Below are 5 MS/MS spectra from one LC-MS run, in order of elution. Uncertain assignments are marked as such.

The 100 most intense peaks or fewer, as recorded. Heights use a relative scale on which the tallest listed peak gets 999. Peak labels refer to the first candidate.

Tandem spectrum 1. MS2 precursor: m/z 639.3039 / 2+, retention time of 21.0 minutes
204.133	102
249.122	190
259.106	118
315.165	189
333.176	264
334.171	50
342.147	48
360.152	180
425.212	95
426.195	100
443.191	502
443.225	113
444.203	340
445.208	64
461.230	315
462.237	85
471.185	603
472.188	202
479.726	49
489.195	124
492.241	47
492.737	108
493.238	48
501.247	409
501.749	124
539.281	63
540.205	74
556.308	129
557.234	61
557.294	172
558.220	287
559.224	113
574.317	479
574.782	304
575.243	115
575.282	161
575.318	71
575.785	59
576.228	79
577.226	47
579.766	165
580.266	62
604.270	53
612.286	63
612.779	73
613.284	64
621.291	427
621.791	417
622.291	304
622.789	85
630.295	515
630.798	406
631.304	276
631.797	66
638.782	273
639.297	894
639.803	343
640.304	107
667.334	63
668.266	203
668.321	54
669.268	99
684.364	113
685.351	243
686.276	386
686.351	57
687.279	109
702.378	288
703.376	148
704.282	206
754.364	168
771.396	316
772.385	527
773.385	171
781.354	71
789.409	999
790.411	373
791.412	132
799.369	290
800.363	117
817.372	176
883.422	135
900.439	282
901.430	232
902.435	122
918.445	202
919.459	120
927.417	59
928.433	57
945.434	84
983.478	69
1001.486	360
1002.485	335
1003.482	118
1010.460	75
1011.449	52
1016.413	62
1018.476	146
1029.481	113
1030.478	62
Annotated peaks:
204.133,y2 +GK
333.176,y3 +E
461.230,y4 +Q
574.317,y5 +L
702.378,y6 +Q
789.409,y7 +S
918.445,y8 +E
1001.486,y9 +T[Dehydrated]
501.247,y9^2+
574.782,y10^2+ +F
360.152,b3 +EFT[Dehydrated]
489.195,b4 +E
576.228,b5 +S
704.282,b6 +Q
817.372,b7 +L
945.434,b8 +Q
315.165,y3-H2O
443.225,y4-H2O
444.203,y4-NH3
556.308,y5-H2O
557.294,y5-NH3
684.364,y6-H2O
685.351,y6-NH3
771.396,y7-H2O
772.385,y7-NH3
900.439,y8-H2O
901.430,y8-NH3
983.478,y9-H2O
492.241,y9-H2O^2+
492.737,y9-NH3^2+
259.106,b2-H2O
342.147,b3-H2O
471.185,b4-H2O
558.220,b5-H2O
686.276,b6-H2O
799.369,b7-H2O
927.417,b8-H2O
249.122,a2
630.295,precursor-H2O^2+
639.297,precursor^2+
445.208,y4-NH3 M+1
462.237,y4 M+1
472.188,b4-H2O M+1
493.238,y9-NH3^2+ M+1
501.749,y9^2+ M+1
559.224,b5-H2O M+1
575.282,y10^2+ M+1
575.785,y10^2+ M+2
577.226,b5 M+1
630.798,precursor-H2O^2+ M+1
631.304,precursor-H2O^2+ M+2
639.803,precursor^2+ M+1
640.304,precursor^2+ M+2
686.351,y6-NH3 M+1
687.279,b6-H2O M+1
703.376,y6 M+1
773.385,y7-NH3 M+1
790.411,y7 M+1
791.412,y7 M+2
902.435,y8-NH3 M+1
1002.485,y9 M+1
1003.482,y9 M+2
Candidate sequences:
  EFT[Dehydrated]ESQLQEGK (0.85)
Bond coverage: 9 of 10
Order not fixed by the main ion series: G10-K11

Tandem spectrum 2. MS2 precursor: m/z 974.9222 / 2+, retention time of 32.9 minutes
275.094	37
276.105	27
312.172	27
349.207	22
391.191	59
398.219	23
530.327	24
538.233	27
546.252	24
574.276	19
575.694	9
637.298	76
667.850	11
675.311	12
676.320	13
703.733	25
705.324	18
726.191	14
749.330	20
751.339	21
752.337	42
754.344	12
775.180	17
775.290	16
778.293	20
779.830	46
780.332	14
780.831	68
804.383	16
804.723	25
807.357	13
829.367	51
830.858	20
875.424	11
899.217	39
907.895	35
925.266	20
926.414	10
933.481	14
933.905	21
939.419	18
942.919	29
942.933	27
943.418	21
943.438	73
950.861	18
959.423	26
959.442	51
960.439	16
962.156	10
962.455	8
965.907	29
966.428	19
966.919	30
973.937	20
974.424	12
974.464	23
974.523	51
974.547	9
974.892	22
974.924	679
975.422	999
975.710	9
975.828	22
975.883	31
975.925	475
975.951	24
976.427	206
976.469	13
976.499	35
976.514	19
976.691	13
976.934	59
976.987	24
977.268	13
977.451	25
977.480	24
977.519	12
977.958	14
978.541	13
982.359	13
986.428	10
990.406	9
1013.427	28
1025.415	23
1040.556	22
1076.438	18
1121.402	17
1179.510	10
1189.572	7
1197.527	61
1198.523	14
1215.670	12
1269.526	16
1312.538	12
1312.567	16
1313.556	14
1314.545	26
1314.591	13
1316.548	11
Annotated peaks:
312.172,y2 +HR
574.276,y4 +FD
675.311,y5 +T
1197.527,y10
1312.567,y11 +N[Deamidated]
779.830,y13^2+ +M[Oxidation]V
829.367,y14^2+ +V
391.191,b3 +YQV
538.233,b4 +M[Oxidation]
637.298,b5 +V
752.337,b6 +N[Deamidated]
1179.510,y10-H2O
960.439,b9-CH4SO
942.933,precursor-CH4SO^2+
965.907,precursor-H2O^2+
966.428,precursor-NH3^2+
974.924,precursor^2+
780.332,y13^2+ M+1
975.422,precursor^2+ M+1
1198.523,y10 M+1
Candidate sequences:
  YQVM[Oxidation]VN[Deamidated]GQSSYTFDHR (0.75)

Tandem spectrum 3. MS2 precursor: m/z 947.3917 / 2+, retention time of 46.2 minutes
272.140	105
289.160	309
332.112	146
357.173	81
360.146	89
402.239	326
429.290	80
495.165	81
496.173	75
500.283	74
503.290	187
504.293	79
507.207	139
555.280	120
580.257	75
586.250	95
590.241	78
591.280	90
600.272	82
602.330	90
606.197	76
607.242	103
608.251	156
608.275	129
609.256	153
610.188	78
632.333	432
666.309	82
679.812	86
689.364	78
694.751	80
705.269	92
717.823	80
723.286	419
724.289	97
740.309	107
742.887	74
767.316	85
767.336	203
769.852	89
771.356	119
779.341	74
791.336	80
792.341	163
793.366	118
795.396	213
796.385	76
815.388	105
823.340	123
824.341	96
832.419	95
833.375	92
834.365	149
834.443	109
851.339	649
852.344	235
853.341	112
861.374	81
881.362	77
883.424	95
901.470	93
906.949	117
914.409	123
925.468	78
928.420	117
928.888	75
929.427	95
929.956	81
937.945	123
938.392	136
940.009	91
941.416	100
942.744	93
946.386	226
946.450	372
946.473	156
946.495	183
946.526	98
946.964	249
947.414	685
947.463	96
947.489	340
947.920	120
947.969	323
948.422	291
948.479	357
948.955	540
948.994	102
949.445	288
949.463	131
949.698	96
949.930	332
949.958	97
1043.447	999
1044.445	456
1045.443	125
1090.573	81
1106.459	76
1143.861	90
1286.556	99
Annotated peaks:
289.160,y2 +NR
402.239,y3 +I
503.290,y4 +T
632.333,y5 +E
795.396,y6 +Y
1043.447,y8 +PC[Trioxidation]
586.250,y9^2+ +Q
1286.556,y10 +D
332.112,b3 +TDD
495.165,b4 +Y
608.251,b5 +L
723.286,b6 +D
851.339,b7 +Q
272.140,y2-NH3
590.241,b5-H2O
705.269,b6-H2O
580.257,a5
823.340,a7
938.392,precursor-H2O^2+
357.173,int(LDQ)
507.207,int(DDYL)
504.293,y4 M+1
724.289,b6 M+1
824.341,a7 M+1
852.344,b7 M+1
853.341,b7 M+2
1044.445,y8 M+1
1045.443,y8 M+2
Candidate sequences:
  TDDYLDQPC[Trioxidation]YETINR (0.90)
Bond coverage: 10 of 14
Order not fixed by the main ion series: T1-D3, P8-C9, N14-R15

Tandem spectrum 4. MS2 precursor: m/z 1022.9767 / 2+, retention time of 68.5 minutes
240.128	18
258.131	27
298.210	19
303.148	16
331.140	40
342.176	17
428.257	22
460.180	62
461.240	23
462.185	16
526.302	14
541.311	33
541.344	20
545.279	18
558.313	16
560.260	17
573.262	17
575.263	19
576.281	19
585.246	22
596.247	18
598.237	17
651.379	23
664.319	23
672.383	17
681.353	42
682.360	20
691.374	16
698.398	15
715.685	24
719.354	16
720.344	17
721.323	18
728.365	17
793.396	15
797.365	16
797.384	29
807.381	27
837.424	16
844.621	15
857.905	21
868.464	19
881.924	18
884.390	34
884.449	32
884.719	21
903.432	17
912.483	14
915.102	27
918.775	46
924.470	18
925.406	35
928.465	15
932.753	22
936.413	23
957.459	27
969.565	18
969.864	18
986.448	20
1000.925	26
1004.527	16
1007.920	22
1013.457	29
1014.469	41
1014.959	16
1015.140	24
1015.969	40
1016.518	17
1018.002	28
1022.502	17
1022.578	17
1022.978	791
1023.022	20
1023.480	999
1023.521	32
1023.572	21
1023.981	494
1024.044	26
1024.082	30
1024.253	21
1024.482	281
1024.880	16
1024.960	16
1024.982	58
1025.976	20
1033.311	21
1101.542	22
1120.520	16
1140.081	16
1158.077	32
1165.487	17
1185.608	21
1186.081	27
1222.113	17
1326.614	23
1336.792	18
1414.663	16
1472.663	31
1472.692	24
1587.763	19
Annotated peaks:
681.353,y5
925.406,y7 +ED
1472.692,y12
793.396,y13^2+ +L
857.905,y14^2+ +E
331.140,b2 +[Carbamidomethyl]-C[Carbamidomethyl]L
460.180,b3 +E
573.262,b4 +L
720.344,b5 +F
807.381,b6 +S
936.413,b7 +E
1120.520,b9 +LA
664.319,y5-NH3
303.148,a2
1014.469,precursor-NH3^2+
1022.978,precursor^2+
682.360,y5 M+1
1023.480,precursor^2+ M+1
1023.981,precursor^2+ M+2
Candidate sequences:
  [Carbamidomethyl]-C[Carbamidomethyl]LELFSELAEDKENYK (0.55)

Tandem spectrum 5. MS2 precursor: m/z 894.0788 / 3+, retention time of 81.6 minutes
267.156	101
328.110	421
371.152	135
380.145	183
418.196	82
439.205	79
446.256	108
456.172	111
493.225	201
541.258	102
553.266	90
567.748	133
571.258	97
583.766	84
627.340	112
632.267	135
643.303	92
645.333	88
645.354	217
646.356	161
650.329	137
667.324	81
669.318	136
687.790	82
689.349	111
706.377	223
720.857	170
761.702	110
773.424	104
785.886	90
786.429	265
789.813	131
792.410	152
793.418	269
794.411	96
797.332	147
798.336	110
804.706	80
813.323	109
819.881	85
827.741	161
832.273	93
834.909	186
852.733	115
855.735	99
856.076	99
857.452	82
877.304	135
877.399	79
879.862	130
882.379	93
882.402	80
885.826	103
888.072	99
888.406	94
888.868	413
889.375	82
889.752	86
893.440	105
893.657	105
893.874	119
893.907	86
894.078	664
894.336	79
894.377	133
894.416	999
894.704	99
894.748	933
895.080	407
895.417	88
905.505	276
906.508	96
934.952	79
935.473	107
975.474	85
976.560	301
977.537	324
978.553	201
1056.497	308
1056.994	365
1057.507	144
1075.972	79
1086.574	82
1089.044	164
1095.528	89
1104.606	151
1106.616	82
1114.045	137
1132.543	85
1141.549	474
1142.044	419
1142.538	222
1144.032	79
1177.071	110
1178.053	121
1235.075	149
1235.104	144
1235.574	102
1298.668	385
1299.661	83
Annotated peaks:
446.256,y4
645.354,y6 +QA
792.410,y7 +F
905.505,y8 +L
976.560,y9 +A
1104.606,y10 +Q
1056.497,y19^2+
1141.549,y21^2+ +GI
1177.071,y22^2+ +A
855.735,y24^3+ +PD
328.110,b3 +DPD
456.172,b5 +AG
627.340,y6-H2O
1086.574,y10-H2O
1132.543,y21-H2O^2+
888.072,precursor-H2O^3+
894.078,precursor^3+
380.145,int(ID[Cation:Na]E)
646.356,y6 M+1
856.076,y24^3+ M+1
888.406,precursor-H2O^3+ M+1
894.416,precursor^3+ M+1
894.748,precursor^3+ M+2
895.080,precursor^3+ M+3
906.508,y8 M+1
1056.994,y19^2+ M+1
1142.044,y21^2+ M+1
1142.538,y21^2+ M+2
Candidate sequences:
  DPDAGIDEAQVEQDAQALFQAGELK + a sodium ion in place of a proton (+21.982 Da) (site open) (0.90)

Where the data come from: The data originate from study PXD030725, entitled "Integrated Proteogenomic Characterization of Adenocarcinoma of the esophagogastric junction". The sample under study is from Homo sapiens. Proteomic and phosphoproteomic profiling of esophagogastric junction adenocarcinoma tumors and paired normal adjacent tissues from patients. The design supports tumor versus normal adjacent tissue comparisons and comparison of proteomic subtypes among tumors. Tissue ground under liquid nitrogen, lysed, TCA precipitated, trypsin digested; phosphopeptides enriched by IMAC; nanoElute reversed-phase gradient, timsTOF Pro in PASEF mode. Sample conditions: material: esophagogastric junction tissue. Proteolysis: trypsin.